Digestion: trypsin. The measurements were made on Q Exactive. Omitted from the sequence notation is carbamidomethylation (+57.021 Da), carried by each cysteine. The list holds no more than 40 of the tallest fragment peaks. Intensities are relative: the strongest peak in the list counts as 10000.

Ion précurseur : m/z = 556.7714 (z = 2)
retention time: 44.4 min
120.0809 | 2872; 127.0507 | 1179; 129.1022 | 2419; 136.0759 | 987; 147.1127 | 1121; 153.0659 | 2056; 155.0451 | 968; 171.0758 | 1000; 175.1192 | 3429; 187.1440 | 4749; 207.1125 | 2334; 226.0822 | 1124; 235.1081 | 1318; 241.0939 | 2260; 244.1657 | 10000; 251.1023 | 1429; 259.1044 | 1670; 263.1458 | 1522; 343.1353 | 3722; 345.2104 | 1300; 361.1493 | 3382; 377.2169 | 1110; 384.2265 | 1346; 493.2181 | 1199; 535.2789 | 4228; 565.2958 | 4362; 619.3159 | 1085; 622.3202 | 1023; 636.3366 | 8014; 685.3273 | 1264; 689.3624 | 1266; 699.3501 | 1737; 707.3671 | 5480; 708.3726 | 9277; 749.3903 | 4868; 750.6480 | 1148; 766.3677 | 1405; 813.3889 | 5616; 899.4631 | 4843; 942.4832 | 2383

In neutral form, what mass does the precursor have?
Mass (neutral) 1111.528 Da, computed as (m/z − 1.00728) × 2.

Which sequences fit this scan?
1) GNSFAAYGTPK 0.99

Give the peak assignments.
- 120.0809: Imm-F
- 129.1022: y1-H2O
- 136.0759: Imm-Y
- 147.1127: y1
- 155.0451: b2-NH3
- 241.0939: b3-H2O
- 244.1657: y2
- 259.1044: b3
- 345.2104: y3
- 384.2265: y4-H2O
- 565.2958: y5
- 619.3159: y6-NH3
- 636.3366: y6
- 689.3624: y7-H2O
- 707.3671: y7

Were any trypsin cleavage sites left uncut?
None.